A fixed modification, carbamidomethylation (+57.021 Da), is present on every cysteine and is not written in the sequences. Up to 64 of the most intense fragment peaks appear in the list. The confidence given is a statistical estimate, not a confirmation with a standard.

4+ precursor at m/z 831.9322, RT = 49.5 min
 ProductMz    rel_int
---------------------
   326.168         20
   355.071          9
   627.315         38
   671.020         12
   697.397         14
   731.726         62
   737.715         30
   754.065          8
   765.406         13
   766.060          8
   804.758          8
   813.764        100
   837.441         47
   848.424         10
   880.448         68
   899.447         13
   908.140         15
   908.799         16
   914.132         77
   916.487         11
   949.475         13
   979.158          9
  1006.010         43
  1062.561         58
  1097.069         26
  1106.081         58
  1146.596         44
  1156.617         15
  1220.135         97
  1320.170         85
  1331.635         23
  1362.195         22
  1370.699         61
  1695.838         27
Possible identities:
1. ALRDQLDSW[+31.9898]VDKVHTTLLSVEAETPDLVAA, 35%
2. other, 65%
Assigned peaks:
813.764  b21+++
1220.135  b21++
1320.170  b23++
914.132  b24+++
880.448  b23+++
1370.699  b24++
1106.081  b19++
1062.561  b18++
837.441  b22+++
1146.596  b20-H2O++
1006.010  b17++
737.715  b19+++
1695.838  b14
1097.069  b19-H2O++
1331.635  b11
1362.195  b24-NH3++
697.397  b6
949.475  b16++
899.447  b8
671.020  b17+++
848.424  b14++

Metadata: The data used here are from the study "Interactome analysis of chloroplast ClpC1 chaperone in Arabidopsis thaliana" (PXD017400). The sample was obtained from Arabidopsis thaliana. Experimental condition: material: rosette leaf, StrepTactin affinity eluate. The protease used was trypsin. Instrument = Q Exactive.